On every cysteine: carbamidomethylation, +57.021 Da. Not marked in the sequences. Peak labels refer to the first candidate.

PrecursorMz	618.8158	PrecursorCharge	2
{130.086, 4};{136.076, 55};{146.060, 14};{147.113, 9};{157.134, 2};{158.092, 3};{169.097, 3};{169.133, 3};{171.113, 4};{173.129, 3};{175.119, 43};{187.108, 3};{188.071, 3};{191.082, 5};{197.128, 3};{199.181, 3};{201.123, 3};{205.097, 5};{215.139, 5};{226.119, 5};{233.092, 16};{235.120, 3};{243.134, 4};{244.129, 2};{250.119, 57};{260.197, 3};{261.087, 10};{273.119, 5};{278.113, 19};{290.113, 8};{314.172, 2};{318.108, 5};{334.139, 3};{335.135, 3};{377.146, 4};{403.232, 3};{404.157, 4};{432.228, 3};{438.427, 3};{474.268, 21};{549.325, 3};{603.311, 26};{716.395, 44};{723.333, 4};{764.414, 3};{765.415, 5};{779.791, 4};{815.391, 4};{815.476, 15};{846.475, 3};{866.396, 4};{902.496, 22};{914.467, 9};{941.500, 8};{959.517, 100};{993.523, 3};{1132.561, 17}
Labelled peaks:
175.12 y1 +R
403.23 y3 +ID
474.27 y4 +A
603.31 y5 +E
716.40 y6 +L
902.50 y8 +SV
959.52 y9 +G
278.11 b2 +NY
335.14 b3 +G
158.09 y1-NH3
273.12 y2-NH3
941.50 y9-H2O
261.09 b2-NH3
318.11 b3-NH3
404.16 b4-H2O
250.12 a2
169.10 int(SV-H2O)
187.11 int(SV)
215.14 int(LE-CO)
226.12 int(GSV-H2O)
243.13 int(LE)
244.13 int(GSV)
314.17 int(LEA)
136.08 Y immonium
Interpretation: NYGSVLEAIDR
How sure: 0.99
Mods: none
Formula: C53H85N15O19
Monoisotopic mass: 1235.6146 Da
Explained intensity: 72%
Bond coverage: 7 of 10
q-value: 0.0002
Protein: Protoporphyrinogen oxidase (KK1_017948, A0A151T8J4)
Measured neutral mass: 1235.617 Da
Order taken from the database: N1-Y2, S4-V5, I9-D10

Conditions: The sample was obtained from Cajanus cajan. The proteins were cleaved with trypsin. Acquisition instrument: Q Exactive HF.